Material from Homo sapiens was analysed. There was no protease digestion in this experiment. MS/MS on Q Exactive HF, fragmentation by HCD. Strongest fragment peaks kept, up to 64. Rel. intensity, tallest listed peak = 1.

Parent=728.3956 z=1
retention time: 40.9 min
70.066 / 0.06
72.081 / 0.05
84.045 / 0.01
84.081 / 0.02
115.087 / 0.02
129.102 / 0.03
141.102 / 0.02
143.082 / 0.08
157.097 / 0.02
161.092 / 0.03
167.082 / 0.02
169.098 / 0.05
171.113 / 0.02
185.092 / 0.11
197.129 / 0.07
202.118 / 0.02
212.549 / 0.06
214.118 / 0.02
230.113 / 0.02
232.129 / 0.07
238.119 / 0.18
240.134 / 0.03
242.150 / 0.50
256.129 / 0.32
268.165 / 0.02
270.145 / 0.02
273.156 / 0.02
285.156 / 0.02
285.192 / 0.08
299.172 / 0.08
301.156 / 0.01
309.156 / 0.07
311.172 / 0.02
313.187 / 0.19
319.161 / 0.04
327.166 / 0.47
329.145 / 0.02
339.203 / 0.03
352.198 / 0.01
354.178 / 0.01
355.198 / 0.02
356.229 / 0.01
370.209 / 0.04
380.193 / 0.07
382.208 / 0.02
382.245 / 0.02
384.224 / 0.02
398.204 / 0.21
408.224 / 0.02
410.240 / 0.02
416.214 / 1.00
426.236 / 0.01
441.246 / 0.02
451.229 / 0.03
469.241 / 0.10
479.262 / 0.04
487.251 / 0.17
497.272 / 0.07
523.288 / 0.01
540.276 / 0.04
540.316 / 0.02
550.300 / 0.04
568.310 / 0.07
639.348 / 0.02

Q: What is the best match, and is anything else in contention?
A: AAVAPSAAA
Probability correct: 99%

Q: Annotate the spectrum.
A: 161.092 is y2 | 232.129 is y3 | 319.161 is y4 | 416.214 is y5 | 487.251 is y6 | 143.082 is b2 | 242.150 is b3 | 313.187 is b4 | 410.240 is b5 | 497.272 is b6 | 568.310 is b7 | 639.348 is b8 | 214.118 is y3-H2O | 398.204 is y5-H2O | 469.241 is y6-H2O | 479.262 is b6-H2O | 550.300 is b7-H2O | 115.087 is a2 | 285.192 is a4 | 382.245 is a5 | 540.316 is a7 | 141.102 is AP-CO internal | 157.097 is PS-CO internal | 167.082 is PS-H2O internal | 169.098 is AP internal | 171.113 is AV internal | 185.092 is PS internal | 230.113 is SAA internal | 238.119 is APS-H2O internal | 256.129 is APS internal | 268.165 is VAP internal | 327.166 is APSA internal | 339.203 is AVAP internal | 355.198 is VAPS internal | 70.066 is imm(P) | 72.081 is imm(V)

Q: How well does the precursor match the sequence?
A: The calculated m/z is 728.3937, so the error is +2.6 ppm.

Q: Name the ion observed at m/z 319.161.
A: The annotation at m/z 319.161 is y4, which stands for the last 4 residues (SAAA), charge 1+.

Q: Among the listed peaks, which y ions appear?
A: y2, y3, y4, y5 and y6.

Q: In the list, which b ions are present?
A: b2, b3, b4, b5, b6, b7 and b8.